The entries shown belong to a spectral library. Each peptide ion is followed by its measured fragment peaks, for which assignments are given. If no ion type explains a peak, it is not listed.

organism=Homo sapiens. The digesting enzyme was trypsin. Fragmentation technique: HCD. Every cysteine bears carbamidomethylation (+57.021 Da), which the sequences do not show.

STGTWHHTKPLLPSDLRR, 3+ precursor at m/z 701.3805
(110.072,0.244) imm H
(159.092,0.083) imm W
(161.092,0.086) a2
(175.119,0.559) y1
(189.087,0.126) b2
(211.144,0.118) int(PL)
(222.656,0.315) y3^2
(239.114,0.089) int(HT)
(275.125,0.086) int(HH)
(329.146,0.128) b4-H2O
(347.157,0.111) b4
(372.212,0.582) y6^2
(428.752,0.095) y7^2
(444.303,0.102) y3
(533.821,0.603) y9^2
(569.304,0.219) int(PSDLR)
(597.871,0.242) y10^2
(638.687,0.336) y16^3
(639.020,0.578) y16^3+i
(642.299,0.118) a6
(648.390,0.504) y11^2
(670.292,0.370) b6
(680.365,0.277) b12^2
(680.863,0.350) b12^2+i
(695.377,0.688) precursor-H2O^3
(708.409,0.087) y12-NH3^2
(708.911,0.091) y12-NH3^2+i
(716.927,0.938) y12^2
(717.426,1.000) y12^2+i
(725.403,0.408) y6-H2O
(726.397,0.375) y6-NH3
(743.414,0.849) y6
(785.454,0.570) y13^2
(785.954,0.619) y13^2+i
(807.353,0.215) b7
(838.492,0.107) y7-H2O
(856.503,0.123) y7
(878.491,0.101) y14^2
(957.521,0.253) y16^2
(964.509,0.079) b17^2
(1036.498,0.240) b9
(1049.614,0.076) y9-NH3
(1066.635,0.117) y9
Confidence: 99%

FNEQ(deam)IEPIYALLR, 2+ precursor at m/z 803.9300
(120.081,0.228) imm F
(136.076,0.037) imm Y
(175.119,0.088) y1
(215.139,0.035) int(Q(deam)I-CO)
(243.134,0.033) int(Q(deam)I)
(244.092,0.057) int(NE)
(245.094,0.072) b2-NH3
(249.160,0.038) int(IY-CO)
(259.092,0.032) int(EQ(deam))
(262.118,0.186) b2
(277.154,0.040) int(IY)
(373.135,0.108) int(NEQ(deam))
(391.161,0.126) b3
(401.288,0.031) y3
(423.266,0.031) y7^2
(472.322,0.050) y4
(486.223,0.033) int(NEQ(deam)I)
(503.172,0.077) b4-NH3
(520.204,0.178) b4
(544.325,0.044) y9^2
(616.263,0.032) b5-NH3
(633.289,0.031) b5
(635.387,0.095) y5
(845.524,1.000) y7
(956.555,0.047) y8-H2O
(974.566,0.671) y8
(1087.652,0.397) y9
(1216.693,0.182) y10
(1345.734,0.139) y11
Confidence: 99%

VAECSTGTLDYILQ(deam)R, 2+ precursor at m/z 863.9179
(143.117,0.333) a2
(171.112,0.581) b2
(173.091,0.061) int(AE-CO)
(175.119,0.327) y1
(201.086,0.124) int(AE)
(215.140,0.150) int(TL)
(227.174,0.069) int(IL)
(248.069,0.101) int(CS)
(262.087,0.061) int(EC-CO)
(272.068,0.083) int(EC-H2O)
(290.079,0.151) int(EC)
(300.154,0.364) b3
(304.161,0.114) y2
(361.116,0.081) int(AEC)
(417.245,0.382) y3
(460.182,0.127) b4
(530.325,0.119) y4
(634.334,0.086) y11^2
(693.390,0.548) y5
(808.416,0.422) y6
(921.504,0.463) y7
(1022.550,0.346) y8
(1079.575,0.913) y9
(1180.612,0.646) y10
(1267.653,1.000) y11
(1427.686,0.316) y12
Confidence: 99%